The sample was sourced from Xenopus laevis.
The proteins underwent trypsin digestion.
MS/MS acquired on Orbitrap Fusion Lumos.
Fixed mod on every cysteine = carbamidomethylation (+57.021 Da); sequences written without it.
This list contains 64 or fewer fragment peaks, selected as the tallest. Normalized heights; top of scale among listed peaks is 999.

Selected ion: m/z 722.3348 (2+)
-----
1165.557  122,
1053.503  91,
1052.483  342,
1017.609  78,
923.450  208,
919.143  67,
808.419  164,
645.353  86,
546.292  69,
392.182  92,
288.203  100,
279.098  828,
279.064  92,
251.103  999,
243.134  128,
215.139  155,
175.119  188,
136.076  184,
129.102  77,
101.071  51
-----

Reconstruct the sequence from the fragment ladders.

The precursor, m/z 722.3348 with charge state 2+, has neutral mass 1442.655 Da.

y series, C-terminal residue first, counted from water plus a proton (19.018):
y1 175.119: +156.101 = R
y2 288.203: +113.084 = L/I
y4 546.292: +258.089 = tentatively E + E
y5 645.353: +99.061 = V
y6 808.419: +163.066 = Y
y7 923.450: +115.031 = D
y8 1052.483: +129.033 = E
y9 1165.557: +113.074 = L/I
Interval from the last y ion to the full peptide (MH+): 278.11 = a gap, perhaps D + Y, or F + M

Reading from the N-terminal end, the b series starts at a proton (1.007):
b2 279.098: +278.091 = a gap, perhaps D + Y, or F + M, or M + M(+15.99)
b3 392.182: +113.084 = L/I

That gives [gap 278.091]LEDYV[gap 258.089]LR; these steps do not settle the rest. Mass does not tell L from I, so L stands for either.

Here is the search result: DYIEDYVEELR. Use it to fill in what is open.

The gap of 278.091 is DY, calculated 278.090.
The gap of 258.089 is EE, calculated 258.085.
Whole peptide: calculated 1442.657 Da, measured 1442.655.

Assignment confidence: high, 99%
Peak assignments:
  136.076 immonium Y
  175.119 y1
  215.139 internal IE-CO
  243.134 internal IE
  251.103 a2
  279.098 b2
  288.203 y2
  392.182 b3
  546.292 y4
  645.353 y5
  808.419 y6
  923.450 y7
  1052.483 y8
  1165.557 y9